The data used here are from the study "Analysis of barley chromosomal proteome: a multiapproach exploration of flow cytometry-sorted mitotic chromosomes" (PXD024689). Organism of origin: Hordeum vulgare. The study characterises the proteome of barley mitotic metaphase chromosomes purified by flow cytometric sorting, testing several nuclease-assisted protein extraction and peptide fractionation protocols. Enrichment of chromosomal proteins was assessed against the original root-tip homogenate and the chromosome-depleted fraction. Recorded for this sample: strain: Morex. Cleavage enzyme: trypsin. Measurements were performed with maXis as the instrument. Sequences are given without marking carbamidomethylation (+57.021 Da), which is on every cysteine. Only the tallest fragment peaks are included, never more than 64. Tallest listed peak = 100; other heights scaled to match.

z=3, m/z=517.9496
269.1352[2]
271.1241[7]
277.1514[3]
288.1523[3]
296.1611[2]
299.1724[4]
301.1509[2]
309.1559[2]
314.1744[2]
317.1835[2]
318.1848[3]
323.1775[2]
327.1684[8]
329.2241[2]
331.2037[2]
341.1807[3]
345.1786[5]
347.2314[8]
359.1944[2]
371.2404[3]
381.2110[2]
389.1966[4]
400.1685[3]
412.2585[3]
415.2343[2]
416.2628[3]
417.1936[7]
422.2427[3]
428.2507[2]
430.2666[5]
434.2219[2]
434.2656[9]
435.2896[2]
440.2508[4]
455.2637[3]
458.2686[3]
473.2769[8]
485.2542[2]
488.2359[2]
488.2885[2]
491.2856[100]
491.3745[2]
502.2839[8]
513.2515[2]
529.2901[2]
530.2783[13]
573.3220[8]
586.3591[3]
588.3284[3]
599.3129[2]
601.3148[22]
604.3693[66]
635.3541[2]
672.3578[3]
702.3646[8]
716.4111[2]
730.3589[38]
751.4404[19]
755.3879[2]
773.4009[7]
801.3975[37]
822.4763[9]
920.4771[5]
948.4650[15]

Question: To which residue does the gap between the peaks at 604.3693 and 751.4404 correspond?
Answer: Gap: 147.0711 | Match: phenylalanine (F) | Residue mass: 147.0684

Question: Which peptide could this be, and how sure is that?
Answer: MREIAEAFLGSTVK (confident)

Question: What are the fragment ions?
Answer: 271.1241 is b2-NH3; 288.1523 is b2; 296.1611 is internal-EIA-H2O; 314.1744 is internal-EIA; 318.1848 is internal-FLG; 329.2241 is y3-H2O; 345.1786 is internal-GSTV; 347.2314 is y3; 359.1944 is internal-LGST; 389.1966 is a3; 400.1685 is b3-NH3; 417.1936 is b3; 434.2656 is y4; 473.2769 is y5-H2O; 491.2856 is y5; 502.2839 is a4; 513.2515 is b4-NH3; 530.2783 is b4; 573.3220 is a5; 586.3591 is y6-H2O; 601.3148 is b5; 604.3693 is y6; 702.3646 is a6; 730.3589 is b6; 751.4404 is y7; 773.4009 is a7; 801.3975 is b7; 822.4763 is y8; 920.4771 is a8; 948.4650 is b8